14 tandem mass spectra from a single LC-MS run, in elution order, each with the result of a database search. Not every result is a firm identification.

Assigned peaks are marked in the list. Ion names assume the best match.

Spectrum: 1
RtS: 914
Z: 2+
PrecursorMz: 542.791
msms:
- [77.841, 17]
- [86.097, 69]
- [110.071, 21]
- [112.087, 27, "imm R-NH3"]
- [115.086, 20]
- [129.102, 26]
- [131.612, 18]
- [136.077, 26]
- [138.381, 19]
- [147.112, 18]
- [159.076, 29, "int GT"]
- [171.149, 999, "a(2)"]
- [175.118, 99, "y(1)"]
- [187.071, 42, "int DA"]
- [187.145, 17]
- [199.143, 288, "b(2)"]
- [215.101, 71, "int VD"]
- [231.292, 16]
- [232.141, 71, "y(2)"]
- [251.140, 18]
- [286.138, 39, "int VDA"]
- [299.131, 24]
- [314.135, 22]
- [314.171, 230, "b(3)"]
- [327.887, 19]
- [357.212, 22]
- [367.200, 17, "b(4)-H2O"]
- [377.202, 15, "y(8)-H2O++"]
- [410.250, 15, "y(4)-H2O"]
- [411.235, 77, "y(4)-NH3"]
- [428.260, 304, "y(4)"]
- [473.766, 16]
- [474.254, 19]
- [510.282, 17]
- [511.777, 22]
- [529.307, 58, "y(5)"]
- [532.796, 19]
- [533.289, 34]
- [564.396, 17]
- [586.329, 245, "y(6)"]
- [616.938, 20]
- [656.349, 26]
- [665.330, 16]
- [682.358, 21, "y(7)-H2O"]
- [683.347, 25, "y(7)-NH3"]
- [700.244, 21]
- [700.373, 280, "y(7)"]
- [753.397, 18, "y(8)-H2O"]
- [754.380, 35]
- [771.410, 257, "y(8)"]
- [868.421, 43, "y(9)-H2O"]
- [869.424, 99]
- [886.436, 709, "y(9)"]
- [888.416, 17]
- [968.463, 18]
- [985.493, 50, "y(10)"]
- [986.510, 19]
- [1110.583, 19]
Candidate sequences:
1) VVDANGTPVGR	99%

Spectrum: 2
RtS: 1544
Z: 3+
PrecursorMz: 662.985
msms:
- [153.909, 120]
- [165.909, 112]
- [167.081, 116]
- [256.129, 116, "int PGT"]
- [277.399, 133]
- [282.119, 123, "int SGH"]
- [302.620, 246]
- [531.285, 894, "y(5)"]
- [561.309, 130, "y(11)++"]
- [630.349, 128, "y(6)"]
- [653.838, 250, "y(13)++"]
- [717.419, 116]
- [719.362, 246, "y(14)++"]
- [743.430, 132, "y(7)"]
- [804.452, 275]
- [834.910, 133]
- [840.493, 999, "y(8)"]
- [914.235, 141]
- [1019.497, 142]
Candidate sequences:
1) STMTEMGQSGHPLVPGTTR	90%

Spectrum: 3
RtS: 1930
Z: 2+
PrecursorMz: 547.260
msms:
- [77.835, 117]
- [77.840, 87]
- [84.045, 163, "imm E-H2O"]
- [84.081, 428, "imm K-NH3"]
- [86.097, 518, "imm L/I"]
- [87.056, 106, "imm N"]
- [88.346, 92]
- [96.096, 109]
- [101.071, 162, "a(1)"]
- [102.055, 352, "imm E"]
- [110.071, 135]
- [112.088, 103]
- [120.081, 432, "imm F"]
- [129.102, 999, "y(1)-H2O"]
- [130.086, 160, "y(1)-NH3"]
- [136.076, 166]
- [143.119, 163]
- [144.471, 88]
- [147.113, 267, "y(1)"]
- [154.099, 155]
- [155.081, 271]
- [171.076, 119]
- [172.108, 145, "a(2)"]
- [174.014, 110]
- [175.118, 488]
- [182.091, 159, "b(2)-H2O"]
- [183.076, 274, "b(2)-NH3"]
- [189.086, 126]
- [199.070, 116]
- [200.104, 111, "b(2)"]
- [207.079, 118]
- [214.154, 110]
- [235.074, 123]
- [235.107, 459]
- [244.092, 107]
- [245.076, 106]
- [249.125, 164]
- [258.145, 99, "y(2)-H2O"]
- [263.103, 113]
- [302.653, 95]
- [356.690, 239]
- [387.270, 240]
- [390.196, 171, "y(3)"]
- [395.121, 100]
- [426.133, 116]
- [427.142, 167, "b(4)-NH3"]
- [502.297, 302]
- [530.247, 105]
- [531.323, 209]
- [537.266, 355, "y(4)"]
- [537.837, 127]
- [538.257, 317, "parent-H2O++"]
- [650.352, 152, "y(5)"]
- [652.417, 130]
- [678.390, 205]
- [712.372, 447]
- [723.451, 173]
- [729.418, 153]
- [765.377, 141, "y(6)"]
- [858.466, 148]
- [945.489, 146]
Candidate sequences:
1) QAEDLFNEK	99%

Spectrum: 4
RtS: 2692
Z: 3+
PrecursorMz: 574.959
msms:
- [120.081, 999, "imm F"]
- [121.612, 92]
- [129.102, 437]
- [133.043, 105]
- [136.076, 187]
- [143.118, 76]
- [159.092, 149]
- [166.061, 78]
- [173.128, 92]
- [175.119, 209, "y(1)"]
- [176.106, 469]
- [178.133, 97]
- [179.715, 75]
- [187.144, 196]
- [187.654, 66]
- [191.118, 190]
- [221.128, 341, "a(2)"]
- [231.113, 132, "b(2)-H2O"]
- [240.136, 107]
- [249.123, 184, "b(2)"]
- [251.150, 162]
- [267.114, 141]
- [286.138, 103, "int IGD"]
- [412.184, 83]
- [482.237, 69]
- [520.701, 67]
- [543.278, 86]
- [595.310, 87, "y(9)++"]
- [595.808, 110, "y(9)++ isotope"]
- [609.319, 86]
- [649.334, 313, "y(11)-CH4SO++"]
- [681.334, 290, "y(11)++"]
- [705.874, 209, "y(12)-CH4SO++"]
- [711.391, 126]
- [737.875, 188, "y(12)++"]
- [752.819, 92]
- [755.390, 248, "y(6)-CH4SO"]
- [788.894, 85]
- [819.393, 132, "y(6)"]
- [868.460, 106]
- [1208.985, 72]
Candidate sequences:
1) FTIGDEKLHNVFM[Oxidation]R	90%

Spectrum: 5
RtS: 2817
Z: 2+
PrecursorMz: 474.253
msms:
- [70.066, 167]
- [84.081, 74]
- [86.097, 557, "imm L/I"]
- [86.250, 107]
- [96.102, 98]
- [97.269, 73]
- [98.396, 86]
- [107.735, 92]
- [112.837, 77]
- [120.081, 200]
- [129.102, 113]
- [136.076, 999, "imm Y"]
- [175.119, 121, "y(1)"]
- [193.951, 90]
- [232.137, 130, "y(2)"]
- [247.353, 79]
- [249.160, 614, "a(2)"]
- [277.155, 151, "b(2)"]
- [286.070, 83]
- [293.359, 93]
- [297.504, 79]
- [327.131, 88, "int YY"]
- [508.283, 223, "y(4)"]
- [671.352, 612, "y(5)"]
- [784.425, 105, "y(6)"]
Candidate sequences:
1) YLYYLGR	99%

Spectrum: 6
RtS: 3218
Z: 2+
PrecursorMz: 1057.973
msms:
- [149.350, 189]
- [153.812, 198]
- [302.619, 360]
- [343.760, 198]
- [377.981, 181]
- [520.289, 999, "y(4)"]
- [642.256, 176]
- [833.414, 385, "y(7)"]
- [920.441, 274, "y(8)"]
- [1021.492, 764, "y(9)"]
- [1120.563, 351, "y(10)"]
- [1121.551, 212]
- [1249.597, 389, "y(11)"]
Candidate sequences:
1) ISEEDEYEVTSPTDPTFR	90%

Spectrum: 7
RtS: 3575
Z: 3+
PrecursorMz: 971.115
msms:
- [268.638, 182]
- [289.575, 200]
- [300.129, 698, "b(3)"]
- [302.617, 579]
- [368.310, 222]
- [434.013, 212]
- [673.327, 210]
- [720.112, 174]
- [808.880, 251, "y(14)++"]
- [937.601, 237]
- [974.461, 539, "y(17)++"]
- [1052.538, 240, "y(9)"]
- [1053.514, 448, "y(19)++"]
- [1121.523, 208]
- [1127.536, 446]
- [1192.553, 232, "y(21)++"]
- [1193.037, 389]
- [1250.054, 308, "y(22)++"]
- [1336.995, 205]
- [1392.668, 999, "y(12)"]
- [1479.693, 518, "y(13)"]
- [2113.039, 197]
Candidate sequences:
1) NGQLDMFGTPAYHSPQDTETAQLAYR	90%

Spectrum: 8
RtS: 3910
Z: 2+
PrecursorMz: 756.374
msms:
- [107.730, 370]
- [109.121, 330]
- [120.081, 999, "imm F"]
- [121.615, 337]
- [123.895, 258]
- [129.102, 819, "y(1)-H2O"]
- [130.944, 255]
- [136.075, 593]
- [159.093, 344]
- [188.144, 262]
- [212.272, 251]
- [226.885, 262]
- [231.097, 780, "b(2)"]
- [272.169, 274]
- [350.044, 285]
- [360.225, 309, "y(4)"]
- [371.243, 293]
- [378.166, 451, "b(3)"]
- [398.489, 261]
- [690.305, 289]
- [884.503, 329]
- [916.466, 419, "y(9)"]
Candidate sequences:
1) TEFFAINDDVGVGK	90%

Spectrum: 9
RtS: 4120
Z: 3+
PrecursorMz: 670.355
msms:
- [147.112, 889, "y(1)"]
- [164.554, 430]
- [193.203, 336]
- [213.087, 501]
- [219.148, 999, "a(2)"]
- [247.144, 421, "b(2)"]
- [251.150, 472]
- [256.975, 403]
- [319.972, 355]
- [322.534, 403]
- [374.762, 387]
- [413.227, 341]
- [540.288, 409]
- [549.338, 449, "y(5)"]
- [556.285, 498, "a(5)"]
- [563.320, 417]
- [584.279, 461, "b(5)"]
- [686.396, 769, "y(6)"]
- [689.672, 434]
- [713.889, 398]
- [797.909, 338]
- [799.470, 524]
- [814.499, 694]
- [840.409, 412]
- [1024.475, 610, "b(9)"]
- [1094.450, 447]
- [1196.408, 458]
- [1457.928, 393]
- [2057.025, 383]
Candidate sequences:
1) VFEAHPDIDSVIHFAALK	90%

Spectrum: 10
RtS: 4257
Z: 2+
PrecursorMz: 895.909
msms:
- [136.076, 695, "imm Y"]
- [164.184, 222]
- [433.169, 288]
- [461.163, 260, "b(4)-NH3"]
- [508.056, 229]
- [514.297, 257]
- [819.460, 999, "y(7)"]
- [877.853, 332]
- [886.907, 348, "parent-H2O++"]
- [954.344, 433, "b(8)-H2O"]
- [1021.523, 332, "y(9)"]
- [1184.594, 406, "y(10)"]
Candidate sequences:
1) QEGYEYSDPITDFVK	60%
2) another sequence or form	40%

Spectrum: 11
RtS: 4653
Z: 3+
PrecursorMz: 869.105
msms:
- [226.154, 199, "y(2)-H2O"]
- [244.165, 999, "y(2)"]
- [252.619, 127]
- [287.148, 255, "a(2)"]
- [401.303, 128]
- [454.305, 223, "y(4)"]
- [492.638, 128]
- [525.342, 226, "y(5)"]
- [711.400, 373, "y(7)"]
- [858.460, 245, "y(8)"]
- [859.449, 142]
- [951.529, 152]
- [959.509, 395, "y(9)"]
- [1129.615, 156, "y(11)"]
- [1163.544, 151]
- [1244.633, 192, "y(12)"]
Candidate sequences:
1) QWTVLNKDNDFDGLTFGEAPIPK	90%

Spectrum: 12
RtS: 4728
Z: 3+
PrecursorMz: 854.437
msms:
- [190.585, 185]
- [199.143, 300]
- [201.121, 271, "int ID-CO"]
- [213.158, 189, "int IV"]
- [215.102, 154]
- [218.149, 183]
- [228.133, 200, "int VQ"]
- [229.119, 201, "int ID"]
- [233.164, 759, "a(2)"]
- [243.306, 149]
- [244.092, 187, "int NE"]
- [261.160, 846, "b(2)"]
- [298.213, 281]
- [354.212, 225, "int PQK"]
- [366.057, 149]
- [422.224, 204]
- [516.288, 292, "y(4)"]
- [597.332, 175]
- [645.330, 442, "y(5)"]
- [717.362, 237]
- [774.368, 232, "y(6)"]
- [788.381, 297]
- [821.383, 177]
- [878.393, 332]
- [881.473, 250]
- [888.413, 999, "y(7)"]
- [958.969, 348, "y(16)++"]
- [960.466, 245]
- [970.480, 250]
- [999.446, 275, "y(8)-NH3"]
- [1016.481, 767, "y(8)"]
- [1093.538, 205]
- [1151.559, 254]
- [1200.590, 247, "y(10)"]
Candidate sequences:
1) FIVGIDPQKFTDALQNEEVQNR	90%

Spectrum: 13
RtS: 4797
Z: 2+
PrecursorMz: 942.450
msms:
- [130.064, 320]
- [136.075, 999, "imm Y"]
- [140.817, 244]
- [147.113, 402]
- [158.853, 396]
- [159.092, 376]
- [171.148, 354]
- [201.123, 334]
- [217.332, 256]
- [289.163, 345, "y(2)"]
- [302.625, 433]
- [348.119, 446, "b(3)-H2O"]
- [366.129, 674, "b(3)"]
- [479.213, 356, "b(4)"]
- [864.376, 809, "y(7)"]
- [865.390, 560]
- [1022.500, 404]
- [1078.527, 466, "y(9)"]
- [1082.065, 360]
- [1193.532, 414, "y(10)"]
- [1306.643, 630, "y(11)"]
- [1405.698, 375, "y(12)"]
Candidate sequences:
1) DSYLVLDTLPAEYDNR	90%

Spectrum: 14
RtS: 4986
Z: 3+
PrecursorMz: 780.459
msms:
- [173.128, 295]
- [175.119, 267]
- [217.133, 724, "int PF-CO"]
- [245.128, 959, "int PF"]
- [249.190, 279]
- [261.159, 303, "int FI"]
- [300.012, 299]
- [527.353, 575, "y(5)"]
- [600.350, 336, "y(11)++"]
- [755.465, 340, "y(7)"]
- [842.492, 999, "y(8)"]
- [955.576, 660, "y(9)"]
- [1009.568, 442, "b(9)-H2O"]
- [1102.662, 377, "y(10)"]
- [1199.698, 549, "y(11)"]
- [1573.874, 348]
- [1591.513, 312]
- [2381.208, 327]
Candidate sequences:
1) LKTQLENLSIPFISDLPVAIK	90%

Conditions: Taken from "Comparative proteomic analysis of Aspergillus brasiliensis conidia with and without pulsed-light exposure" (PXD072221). The biological source of the sample is Aspergillus brasiliensis CBS 101740. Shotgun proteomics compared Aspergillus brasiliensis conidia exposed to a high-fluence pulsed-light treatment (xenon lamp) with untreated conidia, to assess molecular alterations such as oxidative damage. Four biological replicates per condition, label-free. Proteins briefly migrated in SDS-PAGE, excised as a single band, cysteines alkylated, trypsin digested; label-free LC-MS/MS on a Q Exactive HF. Experimental condition: strain: CBS 101740; material: conidia; treatment: pulsed light; dose: 1.24 J/cm2. Digested with trypsin. Data were collected on Q Exactive HF.